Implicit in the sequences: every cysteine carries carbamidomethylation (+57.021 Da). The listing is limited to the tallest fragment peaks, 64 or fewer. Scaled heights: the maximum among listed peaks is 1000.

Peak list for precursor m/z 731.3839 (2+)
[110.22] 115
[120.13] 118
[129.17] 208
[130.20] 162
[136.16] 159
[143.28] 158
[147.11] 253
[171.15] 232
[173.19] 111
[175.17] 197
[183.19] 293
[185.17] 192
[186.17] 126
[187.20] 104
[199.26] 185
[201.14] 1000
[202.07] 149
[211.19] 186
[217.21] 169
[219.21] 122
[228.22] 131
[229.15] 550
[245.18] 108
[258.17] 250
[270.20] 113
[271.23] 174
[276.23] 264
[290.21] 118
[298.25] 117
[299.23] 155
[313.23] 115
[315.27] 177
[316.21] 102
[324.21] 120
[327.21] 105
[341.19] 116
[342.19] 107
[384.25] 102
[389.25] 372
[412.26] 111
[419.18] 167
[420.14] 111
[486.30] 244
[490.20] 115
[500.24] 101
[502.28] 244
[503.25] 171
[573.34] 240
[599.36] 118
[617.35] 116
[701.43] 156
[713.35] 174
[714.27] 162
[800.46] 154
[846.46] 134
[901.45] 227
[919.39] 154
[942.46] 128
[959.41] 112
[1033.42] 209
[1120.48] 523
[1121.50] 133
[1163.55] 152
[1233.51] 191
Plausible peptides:
1. EVLSNW[Dioxidation]QALLEK [good]
Mods: dioxidation on W6 | Monoisotopic mass: 1460.7511 Da | Mass error: +1.5 ppm | Matched intensity: 46% | Precursor neutral mass: 1460.753 Da
Annotated peaks: 129.17 -> y1-H2O, 147.11 -> y1, 201.14 -> a2, 229.15 -> b2, 258.17 -> y2-H2O, 276.23 -> y2, 324.21 -> b3-H2O, 342.19 -> b3, 389.25 -> y3, 502.28 -> y4, 573.34 -> y5, 617.35 -> y10²⁺, 701.43 -> y6, 901.45 -> y7-H2O, 919.39 -> y7, 942.46 -> b8-H2O, 1033.42 -> y8, 1120.48 -> y9, 1121.50 -> y9 13C, 1233.51 -> y10

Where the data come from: The sample is from Salmonella phage SPN3US. The sample: material: cells; medium: M9CA medium with glucose. Digestion protease: trypsin. Recorded on Orbitrap Fusion Lumos. Fragment tolerance: 0.5 m/z.